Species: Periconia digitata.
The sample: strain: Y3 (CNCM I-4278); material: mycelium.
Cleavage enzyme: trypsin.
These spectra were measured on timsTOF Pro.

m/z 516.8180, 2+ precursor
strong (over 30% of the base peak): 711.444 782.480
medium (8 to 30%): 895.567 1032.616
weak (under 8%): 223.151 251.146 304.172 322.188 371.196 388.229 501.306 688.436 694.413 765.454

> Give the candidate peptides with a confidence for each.
HIAPILAAAR (0.99)

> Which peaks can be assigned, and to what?
388.229 = y4; 501.306 = y5; 711.444 = y7; 782.480 = y8; 895.567 = y9; 251.146 = b2; 322.188 = b3; 371.196 = y4-NH3; 694.413 = y7-NH3; 765.454 = y8-NH3; 304.172 = b3-H2O; 223.151 = a2; 1032.616 = precursor

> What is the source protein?
DAGKc domain-containing protein (PDIGIT_LOCUS930, A0A9W4U354), residues 169 to 178.